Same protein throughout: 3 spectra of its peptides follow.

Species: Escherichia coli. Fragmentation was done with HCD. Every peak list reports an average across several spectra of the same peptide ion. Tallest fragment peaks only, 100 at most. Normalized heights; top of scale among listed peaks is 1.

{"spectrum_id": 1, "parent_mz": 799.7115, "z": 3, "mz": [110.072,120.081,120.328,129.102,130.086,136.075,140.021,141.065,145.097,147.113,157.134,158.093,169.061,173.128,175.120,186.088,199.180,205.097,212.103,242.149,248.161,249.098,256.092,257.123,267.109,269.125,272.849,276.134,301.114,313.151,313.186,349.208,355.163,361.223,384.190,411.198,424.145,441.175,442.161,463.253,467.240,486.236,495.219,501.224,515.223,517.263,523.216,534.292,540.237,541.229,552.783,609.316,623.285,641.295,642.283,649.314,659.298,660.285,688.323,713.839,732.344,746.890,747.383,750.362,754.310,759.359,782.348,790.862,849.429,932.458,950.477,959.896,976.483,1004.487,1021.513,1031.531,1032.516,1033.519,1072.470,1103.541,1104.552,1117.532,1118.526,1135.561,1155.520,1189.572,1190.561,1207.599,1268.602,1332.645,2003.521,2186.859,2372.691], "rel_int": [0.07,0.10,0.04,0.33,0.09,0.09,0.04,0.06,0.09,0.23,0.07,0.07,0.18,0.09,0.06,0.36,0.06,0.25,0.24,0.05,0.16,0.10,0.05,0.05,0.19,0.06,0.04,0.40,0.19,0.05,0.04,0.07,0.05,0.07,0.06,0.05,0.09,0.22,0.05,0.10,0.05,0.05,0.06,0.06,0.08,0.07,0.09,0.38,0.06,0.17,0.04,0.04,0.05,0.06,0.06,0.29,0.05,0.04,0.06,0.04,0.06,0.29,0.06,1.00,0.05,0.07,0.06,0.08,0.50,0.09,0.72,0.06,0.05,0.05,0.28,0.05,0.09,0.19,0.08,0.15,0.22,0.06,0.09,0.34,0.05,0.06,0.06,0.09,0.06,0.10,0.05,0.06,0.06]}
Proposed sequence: ANDGTVTMATGATANATVTDANTTK
How sure: confident, 99%
Assigned peaks:
y1	147.11
y2	248.16
y3	349.21
y4	463.25
y5	534.29
y6	649.31
y7	750.36
y8	849.43
y9	950.48
y10	1021.51
y11	1135.56
b2	186.09
b3	301.11
b7	659.30
y1-H2O	129.10
y1-NH3	130.09
y5-NH3	517.26
y7-H2O	732.34
y9-H2O	932.46
y10-NH3	1004.49
y11-NH3	1118.53
y12-NH3	1189.57
b2-NH3	169.06
b5-H2O	441.18
b6-H2O	540.24
b6-NH3	541.23
b12-H2O	1072.47
a2	158.09
int. ANA	257.12
y12-NH3 13C	1190.56

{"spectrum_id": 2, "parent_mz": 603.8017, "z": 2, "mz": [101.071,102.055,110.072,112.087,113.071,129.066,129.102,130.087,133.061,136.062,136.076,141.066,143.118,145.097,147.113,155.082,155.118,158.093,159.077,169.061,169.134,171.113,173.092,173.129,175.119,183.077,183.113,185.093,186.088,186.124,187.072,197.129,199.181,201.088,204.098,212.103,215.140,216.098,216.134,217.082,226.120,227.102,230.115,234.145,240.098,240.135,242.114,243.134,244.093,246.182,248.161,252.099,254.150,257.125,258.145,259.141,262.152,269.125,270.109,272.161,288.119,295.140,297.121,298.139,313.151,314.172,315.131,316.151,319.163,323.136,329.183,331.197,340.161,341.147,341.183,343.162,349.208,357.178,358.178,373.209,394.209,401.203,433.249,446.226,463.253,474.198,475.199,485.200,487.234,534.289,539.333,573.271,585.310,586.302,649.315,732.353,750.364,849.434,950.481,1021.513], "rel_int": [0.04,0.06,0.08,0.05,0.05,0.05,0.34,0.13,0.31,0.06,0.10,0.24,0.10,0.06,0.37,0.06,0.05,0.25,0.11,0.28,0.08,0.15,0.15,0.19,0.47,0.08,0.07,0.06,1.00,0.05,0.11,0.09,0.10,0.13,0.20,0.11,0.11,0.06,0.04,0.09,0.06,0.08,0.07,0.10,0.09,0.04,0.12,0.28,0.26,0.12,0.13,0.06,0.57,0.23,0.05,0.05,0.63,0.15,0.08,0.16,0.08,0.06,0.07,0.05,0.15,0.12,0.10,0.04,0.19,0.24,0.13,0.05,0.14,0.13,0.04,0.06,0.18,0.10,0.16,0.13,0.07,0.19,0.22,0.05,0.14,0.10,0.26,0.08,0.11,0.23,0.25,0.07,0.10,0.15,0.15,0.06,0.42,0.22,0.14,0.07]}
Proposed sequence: ANATVTDANTTK
How sure: confident, 99%
Assigned peaks:
y1	147.11
y2	248.16
y3	349.21
y4	463.25
y5	534.29
y6	649.32
y7	750.36
y8	849.43
y9	950.48
y10	1021.51
b2	186.09
b3	257.13
y1-H2O	129.10
y1-NH3	130.09
y3-H2O	331.20
y4-NH3	446.23
y7-H2O	732.35
b2-NH3	169.06
b3-NH3	240.10
b4-H2O	340.16
b4-NH3	341.15
a2	158.09
int. ATV-H2O	254.15
int. TDA-H2O	270.11
int. ATV	272.16
int. TDA	288.12
int. VTD-H2O	298.14
int. VTD	316.15
int. ATVT	373.21

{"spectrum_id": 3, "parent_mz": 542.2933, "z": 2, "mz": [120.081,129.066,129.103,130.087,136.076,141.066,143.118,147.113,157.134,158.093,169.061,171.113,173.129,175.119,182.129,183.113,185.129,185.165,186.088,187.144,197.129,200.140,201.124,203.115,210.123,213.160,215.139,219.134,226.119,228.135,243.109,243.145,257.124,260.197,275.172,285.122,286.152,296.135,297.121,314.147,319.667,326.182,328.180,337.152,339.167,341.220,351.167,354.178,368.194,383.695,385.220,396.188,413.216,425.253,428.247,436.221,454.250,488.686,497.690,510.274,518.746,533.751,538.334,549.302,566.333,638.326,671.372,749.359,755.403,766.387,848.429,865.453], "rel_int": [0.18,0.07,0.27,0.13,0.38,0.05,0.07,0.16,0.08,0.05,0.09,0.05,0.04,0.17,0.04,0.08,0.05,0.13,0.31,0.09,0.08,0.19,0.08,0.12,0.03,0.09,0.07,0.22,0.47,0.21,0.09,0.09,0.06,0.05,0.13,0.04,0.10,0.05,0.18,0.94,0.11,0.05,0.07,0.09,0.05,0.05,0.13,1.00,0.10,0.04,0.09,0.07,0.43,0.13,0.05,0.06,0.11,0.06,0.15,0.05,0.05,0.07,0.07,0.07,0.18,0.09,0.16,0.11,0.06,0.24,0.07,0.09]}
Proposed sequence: ANQVPQQVLS
How sure: confident, 99%
Assigned peaks:
y2	219.13
y6	671.37
b2	186.09
b3	314.15
b4	413.22
b6	638.33
b7	766.39
b8	865.45
y2-H2O	201.12
y4-H2O	428.25
b2-NH3	169.06
b3-H2O	296.14
b3-NH3	297.12
b4-NH3	396.19
b7-NH3	749.36
b8-NH3	848.43
a2	158.09
a3	286.15
a4	385.22
int. QVL	341.22
int. PQQ	354.18
int. PQQVL	566.33

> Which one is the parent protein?
Flagellin (fliC, P04949).

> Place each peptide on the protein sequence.
ANDGTVTMATGATANATVTDANTTK (251-275), ANATVTDANTTK (264-275), ANQVPQQVLS (485-494).

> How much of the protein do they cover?
A total of 35 of 498 residues (7%).